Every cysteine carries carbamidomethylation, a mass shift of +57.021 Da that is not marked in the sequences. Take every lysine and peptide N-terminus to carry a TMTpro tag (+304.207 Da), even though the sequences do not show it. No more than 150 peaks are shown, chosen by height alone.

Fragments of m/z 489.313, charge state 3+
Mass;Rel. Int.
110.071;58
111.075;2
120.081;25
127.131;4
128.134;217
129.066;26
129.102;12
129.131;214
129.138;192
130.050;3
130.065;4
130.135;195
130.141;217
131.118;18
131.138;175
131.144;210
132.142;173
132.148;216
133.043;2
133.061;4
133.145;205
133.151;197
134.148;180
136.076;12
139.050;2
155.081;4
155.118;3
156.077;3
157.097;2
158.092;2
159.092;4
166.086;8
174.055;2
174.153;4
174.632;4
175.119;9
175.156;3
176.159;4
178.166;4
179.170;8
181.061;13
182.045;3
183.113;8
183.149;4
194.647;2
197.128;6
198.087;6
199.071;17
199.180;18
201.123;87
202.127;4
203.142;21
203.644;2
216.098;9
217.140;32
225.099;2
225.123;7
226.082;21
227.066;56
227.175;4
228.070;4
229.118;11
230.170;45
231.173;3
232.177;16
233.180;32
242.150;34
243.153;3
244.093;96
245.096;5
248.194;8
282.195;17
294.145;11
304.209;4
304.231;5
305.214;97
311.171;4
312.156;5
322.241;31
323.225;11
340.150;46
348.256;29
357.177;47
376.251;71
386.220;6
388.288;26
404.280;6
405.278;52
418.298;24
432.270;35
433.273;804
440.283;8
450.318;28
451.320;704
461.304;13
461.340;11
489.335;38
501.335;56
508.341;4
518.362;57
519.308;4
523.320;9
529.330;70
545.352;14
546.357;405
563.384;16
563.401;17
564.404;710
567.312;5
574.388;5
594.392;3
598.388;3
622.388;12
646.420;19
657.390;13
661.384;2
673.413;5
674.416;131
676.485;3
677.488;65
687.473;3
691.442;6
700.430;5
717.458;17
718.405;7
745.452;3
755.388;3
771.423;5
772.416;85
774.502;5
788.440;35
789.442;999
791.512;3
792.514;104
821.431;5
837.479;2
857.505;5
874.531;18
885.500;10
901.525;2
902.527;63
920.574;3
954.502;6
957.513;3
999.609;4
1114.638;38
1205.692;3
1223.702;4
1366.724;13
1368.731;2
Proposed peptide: QLQDILK - high
Elemental formula: C54[13C]14H118N12[15N]4O18
Calculated monoisotopic mass: 1464.9161 Da
Bonds covered: 6 of 6
Ion assignments: 127.131 reporter ion; 128.134 reporter ion; 129.131 reporter ion; 129.138 reporter ion; 130.135 reporter ion; 130.141 reporter ion; 131.138 reporter ion; 131.144 reporter ion; 132.142 reporter ion; 132.148 reporter ion; 133.145 reporter ion; 133.151 reporter ion; 134.148 reporter ion; 199.180 internal IL-CO; 201.123 internal DI-CO; 202.127 internal DI-CO 13C; 216.098 internal QD-CO; 227.175 internal IL; 229.118 internal DI; 242.150 internal LQ; 243.153 internal LQ 13C; 244.093 internal QD; 245.096 internal QD 13C; 305.214 cleaved tag; 357.177 internal LQD; 405.278 a1; 433.273 b1; 451.320 y1; 518.362 a2; 529.330 b2-NH3; 546.357 b2; 564.404 y2; 646.420 a3; 657.390 b3-NH3; 674.416 b3; 677.488 y3; 772.416 b4-NH3; 774.502 y4-H2O; 789.442 b4; 792.514 y4; 874.531 a5; 885.500 b5-NH3; 902.527 b5; 920.574 y5

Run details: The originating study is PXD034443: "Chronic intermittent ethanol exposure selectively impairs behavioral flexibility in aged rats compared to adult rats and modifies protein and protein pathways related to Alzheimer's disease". Species of origin: Rattus norvegicus. Experimental condition: material: hippocampus; time: aged (70 weeks old at start); tmt mix: ethanol gavage and water gavage rats; fraction: 10. The digestion used trypsin. Spectrometer: Q Exactive HF.